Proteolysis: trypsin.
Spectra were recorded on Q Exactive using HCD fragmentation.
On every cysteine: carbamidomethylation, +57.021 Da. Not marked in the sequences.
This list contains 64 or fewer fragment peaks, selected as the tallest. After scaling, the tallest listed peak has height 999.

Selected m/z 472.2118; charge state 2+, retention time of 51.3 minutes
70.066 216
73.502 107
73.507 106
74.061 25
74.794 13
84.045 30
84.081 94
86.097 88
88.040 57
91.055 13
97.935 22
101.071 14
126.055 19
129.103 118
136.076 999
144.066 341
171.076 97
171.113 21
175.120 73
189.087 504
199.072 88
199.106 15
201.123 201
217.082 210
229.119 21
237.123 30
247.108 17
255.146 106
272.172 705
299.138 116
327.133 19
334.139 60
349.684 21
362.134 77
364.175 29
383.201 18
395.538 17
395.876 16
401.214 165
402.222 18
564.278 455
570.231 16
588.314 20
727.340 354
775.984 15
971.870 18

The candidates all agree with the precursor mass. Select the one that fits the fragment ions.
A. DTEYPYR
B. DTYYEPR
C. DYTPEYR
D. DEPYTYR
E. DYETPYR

Answer: B

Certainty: 99%
Marked peaks: [(136.08, "imm. Y"), (272.17, "y2"), (189.09, "a2"), (564.28, "y4"), (727.34, "y5"), (70.07, "imm. P"), (217.08, "b2"), (401.21, "y3"), (299.14, "YY-CO internal"), (255.15, "y2-NH3"), (199.07, "b2-H2O"), (362.13, "b3-H2O"), (175.12, "y1"), (88.04, "a1"), (84.05, "imm. E-H2O"), (364.18, "y5++"), (74.06, "imm. T"), (327.13, "YY internal"), (383.20, "y3-H2O")]